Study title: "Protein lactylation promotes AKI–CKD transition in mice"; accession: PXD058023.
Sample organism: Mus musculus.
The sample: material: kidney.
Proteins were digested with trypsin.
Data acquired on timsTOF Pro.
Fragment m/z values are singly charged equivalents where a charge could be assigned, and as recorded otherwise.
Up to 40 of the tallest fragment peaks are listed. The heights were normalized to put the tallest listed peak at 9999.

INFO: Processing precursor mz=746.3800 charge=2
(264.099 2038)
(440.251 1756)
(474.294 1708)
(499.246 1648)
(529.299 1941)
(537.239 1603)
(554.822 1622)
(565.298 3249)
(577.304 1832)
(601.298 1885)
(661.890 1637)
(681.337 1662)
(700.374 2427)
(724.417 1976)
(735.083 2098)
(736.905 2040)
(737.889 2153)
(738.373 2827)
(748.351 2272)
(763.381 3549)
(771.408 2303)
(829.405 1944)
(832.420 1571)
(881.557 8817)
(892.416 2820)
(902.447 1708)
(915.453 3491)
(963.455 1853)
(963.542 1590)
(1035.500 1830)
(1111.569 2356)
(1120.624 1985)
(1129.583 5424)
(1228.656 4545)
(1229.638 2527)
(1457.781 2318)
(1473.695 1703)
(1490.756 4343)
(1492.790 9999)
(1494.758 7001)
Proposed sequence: VTTGVAAEWK[hydroxyisobutyryl]VMN
Estimated probability: 90%
Mods: hydroxyisobutyrylation on K10
Elemental formula: C66H106N16O21S
Calculated mass: 1490.7439 Da
Explained intensity: 33%
Protein: NADH-ubiquinone oxidoreductase 75 kDa subunit, mitochondrial (Ndufs1, Q91VD9)
Protein's organism: Mus musculus
Termini: one end was not made by the enzyme
Stretches of unproven order: V1-A6, M12-N13
Fragment annotation:
(264.099 2038) = y2
(440.251 1756) = b5-H2O
(474.294 1708) = ?
(499.246 1648) = ?
(529.299 1941) = b6
(537.239 1603) = ?
(554.822 1622) = ?
(565.298 3249) = b10 2+
(577.304 1832) = y4
(601.298 1885) = internal AEWK[hydroxyisobutyryl]
(661.890 1637) = ?
(681.337 1662) = ?
(700.374 2427) = ?
(724.417 1976) = ?
(735.083 2098) = ?
(736.905 2040) = ?
(737.889 2153) = ?
(738.373 2827) = ?
(748.351 2272) = ?
(763.381 3549) = y5
(771.408 2303) = ?
(829.405 1944) = ?
(832.420 1571) = ?
(881.557 8817) = ?
(892.416 2820) = y6
(902.447 1708) = ?
(915.453 3491) = b9
(963.455 1853) = y7
(963.542 1590) = ?
(1035.500 1830) = ?
(1111.569 2356) = b10-H2O
(1120.624 1985) = ?
(1129.583 5424) = b10
(1228.656 4545) = b11
(1229.638 2527) = ?
(1457.781 2318) = ?
(1473.695 1703) = ?
(1490.756 4343) = ?
(1492.790 9999) = ?
(1494.758 7001) = ?